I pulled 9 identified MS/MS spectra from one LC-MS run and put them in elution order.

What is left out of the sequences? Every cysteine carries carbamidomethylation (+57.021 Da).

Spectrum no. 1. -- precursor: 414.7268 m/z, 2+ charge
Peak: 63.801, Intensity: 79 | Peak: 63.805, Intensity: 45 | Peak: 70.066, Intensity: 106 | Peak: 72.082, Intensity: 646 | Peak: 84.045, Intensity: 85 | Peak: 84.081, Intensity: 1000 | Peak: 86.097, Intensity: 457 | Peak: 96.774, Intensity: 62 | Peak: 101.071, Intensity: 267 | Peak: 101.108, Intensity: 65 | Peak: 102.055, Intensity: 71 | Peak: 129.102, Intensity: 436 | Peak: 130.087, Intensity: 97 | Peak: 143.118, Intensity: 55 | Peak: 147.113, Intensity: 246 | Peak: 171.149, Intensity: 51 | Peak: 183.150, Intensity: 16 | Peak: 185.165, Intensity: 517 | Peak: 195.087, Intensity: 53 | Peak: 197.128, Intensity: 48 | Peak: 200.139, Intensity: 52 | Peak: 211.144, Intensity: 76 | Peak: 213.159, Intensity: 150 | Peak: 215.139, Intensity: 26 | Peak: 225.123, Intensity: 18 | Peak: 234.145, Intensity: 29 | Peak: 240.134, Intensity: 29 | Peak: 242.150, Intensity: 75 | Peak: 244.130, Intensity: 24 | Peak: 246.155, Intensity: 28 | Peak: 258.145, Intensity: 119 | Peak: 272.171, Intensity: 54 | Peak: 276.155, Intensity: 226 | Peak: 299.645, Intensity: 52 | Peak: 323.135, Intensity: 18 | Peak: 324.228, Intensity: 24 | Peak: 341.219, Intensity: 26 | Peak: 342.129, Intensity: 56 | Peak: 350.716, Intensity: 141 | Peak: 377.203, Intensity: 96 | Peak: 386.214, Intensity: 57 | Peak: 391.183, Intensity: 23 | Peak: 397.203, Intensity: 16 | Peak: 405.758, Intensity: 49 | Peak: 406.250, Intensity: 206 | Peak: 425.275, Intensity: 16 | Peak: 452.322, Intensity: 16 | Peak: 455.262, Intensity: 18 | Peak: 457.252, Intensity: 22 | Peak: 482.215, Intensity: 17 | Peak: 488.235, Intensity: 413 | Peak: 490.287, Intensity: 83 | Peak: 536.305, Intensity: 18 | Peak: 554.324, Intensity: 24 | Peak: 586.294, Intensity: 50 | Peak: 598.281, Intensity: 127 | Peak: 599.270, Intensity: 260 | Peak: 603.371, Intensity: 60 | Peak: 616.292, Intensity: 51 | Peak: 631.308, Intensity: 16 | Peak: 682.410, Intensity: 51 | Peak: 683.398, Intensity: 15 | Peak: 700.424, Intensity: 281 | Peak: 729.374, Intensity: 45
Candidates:
1) VLQPDEK, 0.99
Chemical formula: C36H61N9O13; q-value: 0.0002
Interpreted peaks: P immonium at 70.066; V immonium at 72.082; E-H2O immonium at 84.045; K-NH3 immonium at 84.081; L/I immonium at 86.097; Q immonium at 101.071; K immonium at 101.108; E immonium at 102.055; y(1)-H2O at 129.102; y(1)-NH3 at 130.087; y(1) at 147.113; a(2) at 185.165; b(2) at 213.159; internal LQ at 242.150; y(2)-H2O at 258.145; y(2) at 276.155; y(5)-H2O++ at 299.645; b(3) at 341.219; internal PDE at 342.129; y(3) at 391.183; y(4) at 488.235; y(5)-H2O at 598.281; y(5)-NH3 at 599.270; y(5) at 616.292; y(6) at 729.374

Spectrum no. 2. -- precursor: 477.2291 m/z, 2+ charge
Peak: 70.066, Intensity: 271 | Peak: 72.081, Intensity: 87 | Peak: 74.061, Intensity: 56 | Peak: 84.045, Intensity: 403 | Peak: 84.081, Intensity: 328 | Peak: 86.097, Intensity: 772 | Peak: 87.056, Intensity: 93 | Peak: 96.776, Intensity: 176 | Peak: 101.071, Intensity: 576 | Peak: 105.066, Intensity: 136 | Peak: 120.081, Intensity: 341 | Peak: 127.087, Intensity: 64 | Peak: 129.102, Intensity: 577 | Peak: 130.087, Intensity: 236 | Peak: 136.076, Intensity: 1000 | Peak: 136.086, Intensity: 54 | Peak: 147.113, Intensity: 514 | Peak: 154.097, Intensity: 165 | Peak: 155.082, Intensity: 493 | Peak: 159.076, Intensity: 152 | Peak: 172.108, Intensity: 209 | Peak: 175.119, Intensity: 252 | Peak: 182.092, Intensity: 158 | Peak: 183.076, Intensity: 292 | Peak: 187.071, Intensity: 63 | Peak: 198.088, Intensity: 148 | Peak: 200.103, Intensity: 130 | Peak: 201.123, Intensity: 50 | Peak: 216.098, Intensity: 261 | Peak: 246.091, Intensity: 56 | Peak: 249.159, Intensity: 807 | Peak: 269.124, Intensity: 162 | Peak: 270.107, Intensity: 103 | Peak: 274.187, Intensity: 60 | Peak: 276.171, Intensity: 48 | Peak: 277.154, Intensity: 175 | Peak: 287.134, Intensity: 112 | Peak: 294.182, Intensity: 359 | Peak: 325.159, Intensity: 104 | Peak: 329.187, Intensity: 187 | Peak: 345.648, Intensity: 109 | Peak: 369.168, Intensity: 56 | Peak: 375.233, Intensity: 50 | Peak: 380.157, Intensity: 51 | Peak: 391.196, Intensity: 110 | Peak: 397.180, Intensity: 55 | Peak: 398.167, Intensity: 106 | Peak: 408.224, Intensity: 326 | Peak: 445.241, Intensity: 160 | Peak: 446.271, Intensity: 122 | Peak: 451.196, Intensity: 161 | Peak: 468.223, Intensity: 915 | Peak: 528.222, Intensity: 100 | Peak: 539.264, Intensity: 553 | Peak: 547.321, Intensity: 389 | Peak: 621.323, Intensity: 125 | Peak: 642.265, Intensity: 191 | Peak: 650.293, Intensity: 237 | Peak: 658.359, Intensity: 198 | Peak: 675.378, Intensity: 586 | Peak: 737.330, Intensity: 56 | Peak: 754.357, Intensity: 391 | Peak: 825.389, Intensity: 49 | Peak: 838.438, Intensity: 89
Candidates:
1) QASQMNFK, 0.99
Chemical formula: C40H64N12O13S; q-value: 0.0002
Interpreted peaks: Q-NH3 immonium at 84.045; K-NH3 immonium at 84.081; N immonium at 87.056; a(1) at 101.071; F immonium at 120.081; y(1)-H2O at 129.102; y(1)-NH3 at 130.087; y(1) at 147.113; internal AS at 159.076; a(2) at 172.108; b(2)-H2O at 182.092; b(2)-NH3 at 183.076; internal SQ-H2O at 198.088; b(2) at 200.103; internal SQ at 216.098; internal MN at 246.091; b(3)-H2O at 269.124; b(3)-NH3 at 270.107; y(2)-H2O at 276.171; y(2)-NH3 at 277.154; b(3) at 287.134; y(2) at 294.182; y(6)-NH3++ at 369.168; y(3)-NH3 at 391.196; b(4)-H2O at 397.180; b(4)-NH3 at 398.167; y(3) at 408.224; p-H2O++ at 468.223; b(5)-H2O at 528.222; y(4) at 539.264; b(6)-H2O at 642.265; y(5)-NH3 at 650.293; y(6)-NH3 at 737.330; y(6) at 754.357; y(7) at 825.389

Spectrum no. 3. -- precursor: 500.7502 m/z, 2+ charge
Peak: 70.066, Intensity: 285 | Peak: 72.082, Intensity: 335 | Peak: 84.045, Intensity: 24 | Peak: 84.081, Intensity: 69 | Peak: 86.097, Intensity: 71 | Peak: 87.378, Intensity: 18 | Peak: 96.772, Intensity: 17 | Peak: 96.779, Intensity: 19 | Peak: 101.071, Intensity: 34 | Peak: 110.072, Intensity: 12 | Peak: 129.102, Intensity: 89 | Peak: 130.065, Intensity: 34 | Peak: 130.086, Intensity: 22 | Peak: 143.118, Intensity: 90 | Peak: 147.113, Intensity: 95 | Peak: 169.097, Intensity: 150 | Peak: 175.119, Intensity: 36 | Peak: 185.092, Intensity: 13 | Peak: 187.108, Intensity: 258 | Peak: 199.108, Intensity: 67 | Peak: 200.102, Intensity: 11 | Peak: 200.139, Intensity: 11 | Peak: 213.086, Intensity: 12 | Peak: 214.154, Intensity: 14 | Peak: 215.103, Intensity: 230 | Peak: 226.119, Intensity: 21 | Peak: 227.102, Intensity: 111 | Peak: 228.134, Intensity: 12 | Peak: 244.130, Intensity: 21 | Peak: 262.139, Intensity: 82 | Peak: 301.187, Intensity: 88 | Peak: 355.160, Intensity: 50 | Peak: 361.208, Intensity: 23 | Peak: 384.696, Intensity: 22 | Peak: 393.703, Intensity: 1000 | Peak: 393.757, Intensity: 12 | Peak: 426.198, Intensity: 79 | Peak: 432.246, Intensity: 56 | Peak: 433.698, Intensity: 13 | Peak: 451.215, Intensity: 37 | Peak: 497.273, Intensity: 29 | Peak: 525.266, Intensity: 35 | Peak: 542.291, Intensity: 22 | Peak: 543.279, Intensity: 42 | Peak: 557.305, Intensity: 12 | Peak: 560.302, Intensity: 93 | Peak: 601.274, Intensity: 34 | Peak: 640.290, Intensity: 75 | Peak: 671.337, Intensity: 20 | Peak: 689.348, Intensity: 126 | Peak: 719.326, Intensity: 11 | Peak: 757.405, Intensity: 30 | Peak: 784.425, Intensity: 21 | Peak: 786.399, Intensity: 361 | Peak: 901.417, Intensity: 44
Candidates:
1) VDPEQAVDK, 0.99
Chemical formula: C42H69N11O17; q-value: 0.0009
Interpreted peaks: P immonium at 70.066; V immonium at 72.082; E-H2O immonium at 84.045; K-NH3 immonium at 84.081; Q immonium at 101.071; y(1)-H2O at 129.102; y(1)-NH3 at 130.086; y(1) at 147.113; internal DP-CO at 185.092; a(2) at 187.108; internal PE-CO at 199.108; internal QA at 200.102; internal DP at 213.086; b(2) at 215.103; internal PE at 227.102; y(2)-H2O at 244.130; y(2) at 262.139; internal PEQ at 355.160; y(3) at 361.208; y(7)-H2O++ at 384.696; y(7)++ at 393.703; internal PEQA at 426.198; y(4) at 432.246; y(8)++ at 451.215; internal PEQAV at 525.266; y(5)-H2O at 542.291; y(5)-NH3 at 543.279; y(5) at 560.302; b(6) at 640.290; y(6)-H2O at 671.337; y(6) at 689.348; y(7) at 786.399; y(8) at 901.417

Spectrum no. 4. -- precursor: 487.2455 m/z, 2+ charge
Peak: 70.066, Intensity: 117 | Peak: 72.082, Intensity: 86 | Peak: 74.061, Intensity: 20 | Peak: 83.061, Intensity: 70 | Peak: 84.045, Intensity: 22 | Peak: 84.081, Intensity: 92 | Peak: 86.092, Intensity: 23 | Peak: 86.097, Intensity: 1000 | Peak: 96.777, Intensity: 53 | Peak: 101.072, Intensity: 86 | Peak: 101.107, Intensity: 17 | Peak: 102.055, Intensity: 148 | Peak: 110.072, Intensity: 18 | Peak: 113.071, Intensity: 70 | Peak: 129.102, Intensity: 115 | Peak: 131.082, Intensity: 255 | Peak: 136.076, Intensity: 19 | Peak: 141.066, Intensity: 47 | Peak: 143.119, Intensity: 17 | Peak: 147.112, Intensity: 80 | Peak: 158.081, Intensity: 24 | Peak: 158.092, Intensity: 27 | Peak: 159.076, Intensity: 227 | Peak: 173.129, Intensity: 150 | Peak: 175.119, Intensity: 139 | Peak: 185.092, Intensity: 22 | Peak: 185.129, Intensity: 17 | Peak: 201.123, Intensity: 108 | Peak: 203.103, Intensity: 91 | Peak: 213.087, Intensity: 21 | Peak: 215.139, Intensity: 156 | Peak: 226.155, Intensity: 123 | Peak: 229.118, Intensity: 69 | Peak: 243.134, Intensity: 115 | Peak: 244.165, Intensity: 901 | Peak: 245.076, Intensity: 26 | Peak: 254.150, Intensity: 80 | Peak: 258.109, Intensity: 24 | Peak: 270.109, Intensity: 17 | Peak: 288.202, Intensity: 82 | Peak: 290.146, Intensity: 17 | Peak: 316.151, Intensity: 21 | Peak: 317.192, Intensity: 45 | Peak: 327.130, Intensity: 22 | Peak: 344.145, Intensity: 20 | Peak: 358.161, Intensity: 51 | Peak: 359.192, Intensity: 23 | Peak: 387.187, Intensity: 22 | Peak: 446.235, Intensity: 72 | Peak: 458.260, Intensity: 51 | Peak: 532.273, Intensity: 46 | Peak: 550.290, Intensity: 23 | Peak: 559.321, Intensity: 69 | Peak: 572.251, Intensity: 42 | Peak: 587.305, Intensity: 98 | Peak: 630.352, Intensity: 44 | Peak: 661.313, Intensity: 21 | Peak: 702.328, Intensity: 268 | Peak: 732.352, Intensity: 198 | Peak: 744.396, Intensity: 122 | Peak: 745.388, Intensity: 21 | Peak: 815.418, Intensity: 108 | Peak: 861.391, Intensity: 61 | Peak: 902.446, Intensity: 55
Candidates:
1) ASLDEVDPK, 0.99
Chemical formula: C41H68N10O17; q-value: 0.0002
Interpreted peaks: P immonium at 70.066; V immonium at 72.082; E-H2O immonium at 84.045; K-NH3 immonium at 84.081; L/I immonium at 86.097; K immonium at 101.107; E immonium at 102.055; y(1)-H2O at 129.102; a(2) at 131.082; b(2)-H2O at 141.066; y(1) at 147.112; b(2) at 159.076; internal SL-CO at 173.129; internal DP-CO at 185.092; internal SL at 201.123; internal DP at 213.087; y(2)-H2O at 226.155; internal LD at 229.118; y(2) at 244.165; internal DE at 245.076; b(3)-H2O at 254.150; internal SLD at 316.151; internal DEV at 344.145; internal LDE at 358.161; y(3) at 359.192; b(4) at 387.187; y(4) at 458.260; y(5) at 587.305; y(6) at 702.328; y(7) at 815.418; y(8) at 902.446

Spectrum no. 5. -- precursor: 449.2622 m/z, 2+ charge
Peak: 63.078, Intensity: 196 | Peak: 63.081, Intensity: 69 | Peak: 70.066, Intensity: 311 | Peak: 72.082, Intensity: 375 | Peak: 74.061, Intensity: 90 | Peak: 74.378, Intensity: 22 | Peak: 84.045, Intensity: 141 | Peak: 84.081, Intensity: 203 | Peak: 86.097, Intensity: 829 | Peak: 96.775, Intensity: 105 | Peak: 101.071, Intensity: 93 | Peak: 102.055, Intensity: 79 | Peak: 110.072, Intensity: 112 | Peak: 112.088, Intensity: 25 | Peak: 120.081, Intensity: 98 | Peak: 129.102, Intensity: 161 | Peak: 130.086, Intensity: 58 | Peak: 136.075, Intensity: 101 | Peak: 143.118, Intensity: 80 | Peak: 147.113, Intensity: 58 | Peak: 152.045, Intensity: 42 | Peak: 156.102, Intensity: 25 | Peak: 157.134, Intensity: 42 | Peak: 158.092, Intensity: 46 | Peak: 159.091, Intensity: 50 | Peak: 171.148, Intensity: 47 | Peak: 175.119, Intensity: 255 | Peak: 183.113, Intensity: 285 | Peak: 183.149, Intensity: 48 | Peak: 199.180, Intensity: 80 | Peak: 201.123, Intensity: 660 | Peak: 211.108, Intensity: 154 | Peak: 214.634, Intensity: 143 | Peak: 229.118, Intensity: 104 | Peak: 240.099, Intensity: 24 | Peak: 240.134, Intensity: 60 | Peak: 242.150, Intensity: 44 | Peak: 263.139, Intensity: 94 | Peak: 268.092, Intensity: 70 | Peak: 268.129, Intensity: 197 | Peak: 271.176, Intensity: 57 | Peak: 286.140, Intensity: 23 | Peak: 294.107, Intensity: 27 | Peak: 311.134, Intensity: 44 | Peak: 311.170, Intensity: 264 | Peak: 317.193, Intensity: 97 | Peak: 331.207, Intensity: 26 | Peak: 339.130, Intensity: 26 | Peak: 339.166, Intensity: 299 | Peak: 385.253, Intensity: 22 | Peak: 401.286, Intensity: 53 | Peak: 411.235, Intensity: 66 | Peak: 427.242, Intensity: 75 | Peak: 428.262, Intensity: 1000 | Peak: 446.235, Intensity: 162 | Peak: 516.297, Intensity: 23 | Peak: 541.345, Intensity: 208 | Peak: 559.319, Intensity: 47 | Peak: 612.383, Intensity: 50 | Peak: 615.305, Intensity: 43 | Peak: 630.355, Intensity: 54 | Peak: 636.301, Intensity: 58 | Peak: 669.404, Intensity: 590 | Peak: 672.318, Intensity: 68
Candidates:
1) EVGALPGVR, 0.99
Chemical formula: C39H68N12O12; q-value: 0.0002
Interpreted peaks: P immonium at 70.066; V immonium at 72.082; E-H2O immonium at 84.045; L/I immonium at 86.097; a(1) at 102.055; R-NH3 immonium at 112.088; y(1)-NH3 at 158.092; y(1) at 175.119; a(2) at 201.123; b(2)-H2O at 211.108; y(4)++ at 214.634; b(2) at 229.118; internal GAL at 242.150; b(3)-H2O at 268.129; y(5)++ at 271.176; b(3) at 286.140; y(3) at 331.207; b(4)-H2O at 339.166; y(4)-NH3 at 411.235; y(4) at 428.262; y(5) at 541.345; y(6) at 612.383; y(7) at 669.404

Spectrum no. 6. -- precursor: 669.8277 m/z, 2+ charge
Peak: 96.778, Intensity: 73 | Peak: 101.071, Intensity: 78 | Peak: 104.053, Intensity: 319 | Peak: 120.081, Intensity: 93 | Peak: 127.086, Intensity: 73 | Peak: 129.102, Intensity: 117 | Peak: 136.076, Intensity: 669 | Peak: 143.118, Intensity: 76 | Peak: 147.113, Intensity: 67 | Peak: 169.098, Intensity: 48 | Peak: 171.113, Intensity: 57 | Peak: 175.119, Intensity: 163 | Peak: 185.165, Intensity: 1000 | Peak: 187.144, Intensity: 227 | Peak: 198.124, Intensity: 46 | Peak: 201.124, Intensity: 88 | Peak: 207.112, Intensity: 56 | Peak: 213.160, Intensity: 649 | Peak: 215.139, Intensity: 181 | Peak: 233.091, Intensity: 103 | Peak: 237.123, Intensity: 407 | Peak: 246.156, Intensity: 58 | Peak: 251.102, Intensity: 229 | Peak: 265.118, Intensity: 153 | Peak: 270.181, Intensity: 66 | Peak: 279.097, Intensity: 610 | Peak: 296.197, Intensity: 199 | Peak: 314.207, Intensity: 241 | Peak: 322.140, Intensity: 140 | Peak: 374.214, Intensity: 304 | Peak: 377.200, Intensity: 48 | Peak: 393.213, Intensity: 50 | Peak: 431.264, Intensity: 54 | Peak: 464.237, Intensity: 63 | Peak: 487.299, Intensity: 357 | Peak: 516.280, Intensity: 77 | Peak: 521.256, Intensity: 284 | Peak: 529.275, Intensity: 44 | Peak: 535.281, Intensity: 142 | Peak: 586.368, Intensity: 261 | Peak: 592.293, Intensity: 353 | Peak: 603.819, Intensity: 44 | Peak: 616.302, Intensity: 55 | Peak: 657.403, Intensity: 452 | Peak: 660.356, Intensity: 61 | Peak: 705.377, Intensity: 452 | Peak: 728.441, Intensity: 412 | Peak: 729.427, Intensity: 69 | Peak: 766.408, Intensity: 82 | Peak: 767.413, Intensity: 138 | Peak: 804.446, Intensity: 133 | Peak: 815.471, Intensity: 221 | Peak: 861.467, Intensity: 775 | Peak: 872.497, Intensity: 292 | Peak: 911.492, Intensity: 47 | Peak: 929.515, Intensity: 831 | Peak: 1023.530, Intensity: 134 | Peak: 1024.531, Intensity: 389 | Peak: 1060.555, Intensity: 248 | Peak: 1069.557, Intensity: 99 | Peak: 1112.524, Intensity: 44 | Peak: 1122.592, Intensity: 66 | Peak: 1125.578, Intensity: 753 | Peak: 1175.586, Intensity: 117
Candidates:
1) YDMGGSAAVLGAAR, 0.99
Chemical formula: C56H91N17O19S; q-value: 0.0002
Interpreted peaks: M immonium at 104.053; Y immonium at 136.076; y(1) at 175.119; y(2) at 246.156; a(2) at 251.102; internal VLG at 270.181; b(2) at 279.097; y(4) at 374.214; y(5) at 487.299; y(6) at 586.368; y(7) at 657.403; y(8) at 728.441; y(9) at 815.471; y(10) at 872.497; y(11) at 929.515; y(12) at 1060.555; y(13) at 1175.586

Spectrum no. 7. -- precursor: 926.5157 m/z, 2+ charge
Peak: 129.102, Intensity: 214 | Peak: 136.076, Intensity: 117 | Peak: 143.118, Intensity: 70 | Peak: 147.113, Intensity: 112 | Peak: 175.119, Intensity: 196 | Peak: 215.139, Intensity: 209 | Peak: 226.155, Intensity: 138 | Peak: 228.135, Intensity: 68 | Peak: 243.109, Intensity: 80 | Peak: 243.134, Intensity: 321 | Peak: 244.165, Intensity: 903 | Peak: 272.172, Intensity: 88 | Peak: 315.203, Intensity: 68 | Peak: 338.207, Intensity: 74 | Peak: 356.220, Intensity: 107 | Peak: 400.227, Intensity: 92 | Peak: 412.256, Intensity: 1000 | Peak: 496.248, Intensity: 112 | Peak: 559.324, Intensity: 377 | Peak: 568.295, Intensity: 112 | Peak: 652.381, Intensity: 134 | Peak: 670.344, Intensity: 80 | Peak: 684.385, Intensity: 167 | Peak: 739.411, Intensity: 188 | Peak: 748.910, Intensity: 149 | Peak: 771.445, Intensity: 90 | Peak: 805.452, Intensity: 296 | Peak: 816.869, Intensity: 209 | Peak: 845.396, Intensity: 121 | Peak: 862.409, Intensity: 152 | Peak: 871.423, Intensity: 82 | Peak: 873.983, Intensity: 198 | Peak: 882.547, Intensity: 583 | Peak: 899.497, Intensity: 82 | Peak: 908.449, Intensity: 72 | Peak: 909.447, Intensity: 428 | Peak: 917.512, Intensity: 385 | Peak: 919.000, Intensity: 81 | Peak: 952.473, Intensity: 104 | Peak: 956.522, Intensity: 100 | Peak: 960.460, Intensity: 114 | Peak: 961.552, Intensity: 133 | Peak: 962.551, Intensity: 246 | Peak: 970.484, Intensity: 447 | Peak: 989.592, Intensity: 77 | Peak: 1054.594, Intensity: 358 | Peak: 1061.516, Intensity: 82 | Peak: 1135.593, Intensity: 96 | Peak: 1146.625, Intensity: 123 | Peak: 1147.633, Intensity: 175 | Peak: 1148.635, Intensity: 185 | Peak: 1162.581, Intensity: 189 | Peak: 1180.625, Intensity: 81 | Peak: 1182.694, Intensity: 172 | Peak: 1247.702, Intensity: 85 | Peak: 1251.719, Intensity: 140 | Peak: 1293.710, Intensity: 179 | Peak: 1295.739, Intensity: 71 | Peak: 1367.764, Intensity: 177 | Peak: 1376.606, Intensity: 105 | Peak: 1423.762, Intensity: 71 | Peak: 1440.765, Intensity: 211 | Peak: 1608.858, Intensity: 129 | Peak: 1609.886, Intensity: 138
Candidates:
1) EILEGQKGDPLLFPAPK, 0.99
Chemical formula: C86H138N20O25; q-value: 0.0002
Interpreted peaks: y(1)-H2O at 129.102; y(1) at 147.113; a(2) at 215.139; y(2)-H2O at 226.155; b(2) at 243.134; y(2) at 244.165; y(3) at 315.203; b(3)-H2O at 338.207; b(3) at 356.220; y(4) at 412.256; y(5) at 559.324; b(6) at 670.344; y(13)++ at 684.385; y(14)++ at 748.910; y(15)++ at 805.452; y(8) at 882.547; p-H2O++ at 917.512; b(9)-H2O at 952.473; b(9) at 970.484; y(10) at 1054.594; b(11) at 1180.625; y(11) at 1182.694; b(12) at 1293.710; y(13) at 1367.764; b(13)-NH3 at 1423.762; b(13) at 1440.765; b(15) at 1608.858; y(15) at 1609.886

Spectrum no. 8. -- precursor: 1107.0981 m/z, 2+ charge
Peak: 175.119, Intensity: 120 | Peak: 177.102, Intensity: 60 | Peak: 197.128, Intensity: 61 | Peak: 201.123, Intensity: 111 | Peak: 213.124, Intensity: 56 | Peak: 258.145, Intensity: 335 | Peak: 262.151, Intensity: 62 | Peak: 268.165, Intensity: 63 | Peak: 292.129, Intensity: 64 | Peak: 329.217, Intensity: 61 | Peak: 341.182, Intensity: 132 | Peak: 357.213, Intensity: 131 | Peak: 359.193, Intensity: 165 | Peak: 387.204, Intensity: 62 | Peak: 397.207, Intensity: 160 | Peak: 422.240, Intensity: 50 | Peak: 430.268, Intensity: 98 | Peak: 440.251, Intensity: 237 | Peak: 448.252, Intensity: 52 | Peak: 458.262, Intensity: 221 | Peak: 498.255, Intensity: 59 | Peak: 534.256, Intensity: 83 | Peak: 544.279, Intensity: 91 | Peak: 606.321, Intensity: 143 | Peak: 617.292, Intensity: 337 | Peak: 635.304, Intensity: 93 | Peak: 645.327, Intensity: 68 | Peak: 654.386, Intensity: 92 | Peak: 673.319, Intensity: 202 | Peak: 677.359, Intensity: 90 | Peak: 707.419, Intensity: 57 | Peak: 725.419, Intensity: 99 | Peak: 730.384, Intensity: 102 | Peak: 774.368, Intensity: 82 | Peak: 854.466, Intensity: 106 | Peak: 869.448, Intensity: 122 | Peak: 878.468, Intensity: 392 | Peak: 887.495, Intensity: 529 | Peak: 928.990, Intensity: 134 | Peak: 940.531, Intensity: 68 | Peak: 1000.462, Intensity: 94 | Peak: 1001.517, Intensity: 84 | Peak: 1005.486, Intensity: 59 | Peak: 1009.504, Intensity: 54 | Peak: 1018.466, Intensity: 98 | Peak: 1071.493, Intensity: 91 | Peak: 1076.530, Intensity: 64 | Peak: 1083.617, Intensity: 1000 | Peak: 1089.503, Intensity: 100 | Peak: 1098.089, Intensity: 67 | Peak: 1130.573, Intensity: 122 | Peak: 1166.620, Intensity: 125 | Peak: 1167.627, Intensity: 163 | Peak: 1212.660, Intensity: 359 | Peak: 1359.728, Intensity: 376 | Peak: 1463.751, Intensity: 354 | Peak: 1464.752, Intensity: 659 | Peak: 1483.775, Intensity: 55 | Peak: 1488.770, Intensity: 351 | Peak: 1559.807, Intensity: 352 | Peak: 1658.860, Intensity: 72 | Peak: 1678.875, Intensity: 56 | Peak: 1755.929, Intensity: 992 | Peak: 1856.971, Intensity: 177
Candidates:
1) TGVVTPVAEFEPVPLAGTSVSR, 0.99
Chemical formula: C99H161N25O32; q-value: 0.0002
Interpreted peaks: y(1) at 175.119; internal PV at 197.128; internal VT at 201.123; b(3) at 258.145; y(2) at 262.151; internal PVA at 268.165; a(4) at 329.217; b(4) at 357.213; internal PVAE at 397.207; a(5) at 430.268; b(5)-H2O at 440.251; y(4) at 448.252; b(5) at 458.262; internal PVAEF at 544.279; y(6) at 606.321; b(7) at 654.386; internal PVAEFE at 673.319; y(7) at 677.359; b(8) at 725.419; b(9) at 854.466; y(17)++ at 878.468; y(9) at 887.495; y(18)++ at 928.990; y(11) at 1083.617; p-H2O++ at 1098.089; b(11) at 1130.573; y(12) at 1212.660; y(13) at 1359.728; y(14) at 1488.770; y(15) at 1559.807; y(17) at 1755.929; y(18) at 1856.971

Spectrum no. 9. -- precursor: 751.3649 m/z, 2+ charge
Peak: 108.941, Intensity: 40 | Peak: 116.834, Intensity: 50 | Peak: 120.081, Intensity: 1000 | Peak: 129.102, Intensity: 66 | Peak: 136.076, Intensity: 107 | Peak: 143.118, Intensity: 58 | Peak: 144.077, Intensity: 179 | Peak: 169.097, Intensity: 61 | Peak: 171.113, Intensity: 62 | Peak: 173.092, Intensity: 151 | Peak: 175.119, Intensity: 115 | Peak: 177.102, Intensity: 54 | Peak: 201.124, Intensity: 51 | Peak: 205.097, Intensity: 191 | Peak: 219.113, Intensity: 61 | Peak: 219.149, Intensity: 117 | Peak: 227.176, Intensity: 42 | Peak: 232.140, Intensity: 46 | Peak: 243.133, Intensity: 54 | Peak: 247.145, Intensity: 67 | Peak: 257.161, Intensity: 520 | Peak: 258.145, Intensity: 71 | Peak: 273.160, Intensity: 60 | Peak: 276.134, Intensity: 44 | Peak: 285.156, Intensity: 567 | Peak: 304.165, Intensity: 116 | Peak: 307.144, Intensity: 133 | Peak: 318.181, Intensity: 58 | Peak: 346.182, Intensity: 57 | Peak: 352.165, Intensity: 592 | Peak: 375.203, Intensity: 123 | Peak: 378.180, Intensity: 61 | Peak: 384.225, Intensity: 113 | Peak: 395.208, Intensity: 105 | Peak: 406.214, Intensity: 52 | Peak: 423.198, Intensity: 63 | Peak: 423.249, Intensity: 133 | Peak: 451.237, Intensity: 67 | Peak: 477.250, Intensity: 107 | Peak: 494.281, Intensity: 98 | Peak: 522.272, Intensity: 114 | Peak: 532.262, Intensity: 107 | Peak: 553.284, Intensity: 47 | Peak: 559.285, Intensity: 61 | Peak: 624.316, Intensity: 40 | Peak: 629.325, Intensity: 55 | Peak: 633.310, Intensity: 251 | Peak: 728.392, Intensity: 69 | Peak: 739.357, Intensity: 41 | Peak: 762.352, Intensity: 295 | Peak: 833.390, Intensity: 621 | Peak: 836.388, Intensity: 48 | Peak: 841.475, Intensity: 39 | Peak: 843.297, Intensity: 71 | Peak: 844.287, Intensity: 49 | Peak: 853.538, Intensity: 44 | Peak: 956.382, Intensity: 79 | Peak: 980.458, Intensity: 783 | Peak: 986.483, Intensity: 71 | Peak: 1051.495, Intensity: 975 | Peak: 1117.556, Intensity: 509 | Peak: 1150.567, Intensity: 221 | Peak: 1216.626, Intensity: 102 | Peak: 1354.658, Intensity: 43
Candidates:
1) FGFVAFAETWNGR, 0.99
Chemical formula: C72H96N18O18; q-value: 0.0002
Interpreted peaks: F immonium at 120.081; internal VA-CO at 143.118; internal VA at 171.113; y(1) at 175.119; a(2) at 177.102; b(2) at 205.097; internal AF at 219.113; internal FV-CO at 219.149; y(2) at 232.140; internal FV at 247.145; internal GFV at 304.165; internal FVA at 318.181; y(3) at 346.182; b(3) at 352.165; internal GFVA at 375.203; b(4) at 451.237; b(5) at 522.272; y(4) at 532.262; y(5) at 633.310; y(6) at 762.352; y(7) at 833.390; y(8) at 980.458; y(9) at 1051.495; y(10) at 1150.567; y(12) at 1354.658

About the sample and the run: Protease for the digest: trypsin. For these measurements the instrument was Q Exactive and fragmentation was done by HCD.